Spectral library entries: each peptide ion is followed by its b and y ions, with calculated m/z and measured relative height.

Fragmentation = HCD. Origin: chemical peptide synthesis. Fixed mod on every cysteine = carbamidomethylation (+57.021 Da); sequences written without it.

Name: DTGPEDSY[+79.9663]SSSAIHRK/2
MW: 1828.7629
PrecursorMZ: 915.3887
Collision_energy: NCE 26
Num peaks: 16
303.214 30 y_2
440.273 110 y_3
500.199 30 b_5
553.357 40 y_4
615.226 120 b_6
624.394 30 y_5
665.793 90 y_11²⁺
711.426 40 y_6
778.841 310 y_13²⁺
807.351 549 y_14²⁺
842.336 190 b_15²⁺
857.875 999 y_15²⁺
885.490 110 y_8
1128.520 30 y_9
1215.552 210 y_10
1330.579 80 y_11

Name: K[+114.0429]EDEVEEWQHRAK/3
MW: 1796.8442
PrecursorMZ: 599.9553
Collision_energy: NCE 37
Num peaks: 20
147.113 220 y_1
218.150 110 y_2
256.159 80 y_4²⁺
358.167 130 b_5²⁺
374.251 430 y_3
413.228 120 y_6²⁺
477.749 140 y_7²⁺
511.310 989 y_4
542.270 160 y_8²⁺
591.804 260 y_9²⁺
616.257 190 b_4
639.369 999 y_5
656.326 180 y_10²⁺
713.839 729 y_11²⁺
715.326 100 b_5
778.360 509 y_12²⁺
825.448 869 y_6
954.490 619 y_7
1083.533 509 y_8
1182.601 250 y_9

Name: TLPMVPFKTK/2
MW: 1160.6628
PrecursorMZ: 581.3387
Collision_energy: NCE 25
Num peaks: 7
215.139 80 b_2
474.273 999 y_8²⁺
530.815 10 y_9²⁺
620.377 90 y_5
719.445 40 y_6
850.486 20 y_7
947.538 210 y_8

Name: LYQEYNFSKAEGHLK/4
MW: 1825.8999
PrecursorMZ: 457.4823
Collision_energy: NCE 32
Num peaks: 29
147.113 689 y_1
195.111 10 y_5³⁺
199.132 20 y_3²⁺
227.642 60 y_4²⁺
260.197 430 y_2
277.155 310 b_2
290.500 20 y_8³⁺
292.164 10 y_5²⁺
327.682 60 y_6²⁺
339.522 40 y_9³⁺
391.730 250 y_7²⁺
397.256 110 y_3
405.213 220 b_3
431.891 20 y_11³⁺
435.246 470 y_8²⁺
454.277 380 y_4
508.780 539 y_9²⁺
534.256 170 b_4
560.939 20 b_14³⁺
565.801 480 y_10²⁺
583.320 380 y_5
647.333 240 y_11²⁺
654.357 999 y_6
711.854 180 y_12²⁺
775.884 40 y_13²⁺
782.452 240 y_7
869.484 320 y_8
1016.552 90 y_9
1130.595 40 y_10

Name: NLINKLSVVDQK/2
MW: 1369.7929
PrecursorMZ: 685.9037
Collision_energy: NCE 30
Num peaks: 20
147.113 170 y_1
228.134 40 b_2
275.171 440 y_2
341.218 110 b_3
390.198 450 y_3
489.267 360 y_4
515.798 190 y_9²⁺
572.340 30 y_10²⁺
583.356 250 b_5
588.335 210 y_5
628.882 210 y_11²⁺
675.367 999 y_6
696.440 200 b_6
783.472 50 b_7
788.451 949 y_7
882.541 90 b_8
981.609 70 b_9
1030.589 320 y_9
1096.636 70 b_10
1224.695 20 b_11

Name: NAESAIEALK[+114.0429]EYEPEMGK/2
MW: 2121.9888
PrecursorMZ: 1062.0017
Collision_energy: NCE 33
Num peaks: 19
147.113 50 y_1
186.087 260 b_2
204.134 110 y_2
315.130 240 b_3
335.175 280 y_3
402.162 70 b_4
464.217 70 y_4
473.199 180 b_5
561.270 999 y_5
586.283 110 b_6
690.313 160 y_6
786.363 100 b_8
853.376 160 y_7
982.419 240 y_8
1224.557 250 y_9
1337.641 140 y_10
1408.678 220 y_11
1537.720 210 y_12
1650.804 60 y_13

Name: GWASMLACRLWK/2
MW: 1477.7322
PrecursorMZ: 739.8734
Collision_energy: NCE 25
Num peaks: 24
147.113 320 y_1
244.108 300 b_2
315.145 140 b_3
333.192 220 y_2
402.177 70 b_4
417.226 999 y_6²⁺
517.239 80 b_9²⁺
533.218 60 b_5
582.804 190 y_9²⁺
602.377 80 y_4
618.323 500 y_10²⁺
646.302 120 b_6
666.821 90 b_11²⁺
711.363 120 y_11²⁺
717.339 130 b_7
762.408 200 y_5
833.445 340 y_6
946.529 400 y_7
1033.471 140 b_9
1077.570 140 y_8
1146.555 370 b_10
1164.602 280 y_9
1235.639 170 y_10
1332.634 320 b_11

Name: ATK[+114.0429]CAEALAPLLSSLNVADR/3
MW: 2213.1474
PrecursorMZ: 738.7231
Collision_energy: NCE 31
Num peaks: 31
173.092 30 b_2
175.119 150 y_1
290.146 50 y_2
344.193 20 y_6²⁺
361.183 90 y_3
388.174 20 b_6²⁺
415.230 30 b_3
423.692 90 b_7²⁺
460.251 70 y_4
480.234 70 b_8²⁺
487.767 20 y_9²⁺
515.753 80 b_9²⁺
544.309 20 y_10²⁺
564.279 130 b_10²⁺
574.294 310 y_5
592.835 569 y_11²⁺
620.821 70 b_11²⁺
628.354 70 y_12²⁺
646.298 30 b_5
677.363 30 b_12²⁺
687.378 220 y_6
774.410 400 y_7
846.377 270 b_7
861.442 999 y_8
959.461 200 b_8
974.527 500 y_9
1030.499 509 b_9
1087.611 140 y_10
1184.663 539 y_11
1240.635 80 b_11
1255.700 50 y_12

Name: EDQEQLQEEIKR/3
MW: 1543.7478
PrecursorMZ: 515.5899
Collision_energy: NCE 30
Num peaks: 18
175.119 360 y_1
208.653 60 y_3²⁺
245.077 300 b_2
303.214 200 y_2
337.695 200 y_5²⁺
373.135 50 b_3
401.725 539 y_6²⁺
416.298 200 y_3
458.267 999 y_7²⁺
522.296 500 y_8²⁺
545.341 310 y_4
586.817 689 y_9²⁺
650.846 240 y_10²⁺
674.383 659 y_5
708.360 190 y_11²⁺
802.442 260 y_6
915.526 120 y_7
1043.584 50 y_8

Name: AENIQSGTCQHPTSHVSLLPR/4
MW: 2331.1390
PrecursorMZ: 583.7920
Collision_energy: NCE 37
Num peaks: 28
175.119 160 y_1
201.087 549 b_2
272.172 230 y_2
315.130 529 b_3
385.256 130 y_3
411.253 120 y_7²⁺
428.214 80 b_4
454.769 60 y_8²⁺
498.340 140 y_4
505.293 50 y_9²⁺
511.265 50 y_13³⁺
544.947 40 y_14³⁺
553.819 490 y_10²⁺
563.955 30 y_15³⁺
585.372 999 y_5
592.965 80 y_16³⁺
622.349 150 y_11²⁺
684.440 400 y_6
766.394 100 y_13²⁺
816.917 30 y_14²⁺
821.499 100 y_7
845.428 140 y_15²⁺
888.944 200 y_16²⁺
908.531 130 y_8
952.973 40 y_17²⁺
1009.579 110 y_9
1106.632 659 y_10
1243.691 70 y_11

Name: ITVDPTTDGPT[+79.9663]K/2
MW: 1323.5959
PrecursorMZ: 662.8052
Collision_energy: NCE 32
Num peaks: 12
147.113 110 y_1
215.139 749 b_2
429.234 150 b_4
448.692 300 y_8²⁺
482.201 440 y_4
506.205 50 y_9²⁺
597.228 60 y_5
698.276 50 y_6
896.376 999 y_8
1011.403 549 y_9
1110.471 509 y_10
1211.519 170 y_11

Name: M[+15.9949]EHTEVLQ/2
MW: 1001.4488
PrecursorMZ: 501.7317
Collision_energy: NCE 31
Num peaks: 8
147.076 999 y_1
260.160 220 y_2
322.621 40 b_5²⁺
414.144 120 b_3
515.192 90 b_4
644.234 529 b_5
743.303 809 b_6
856.387 180 b_7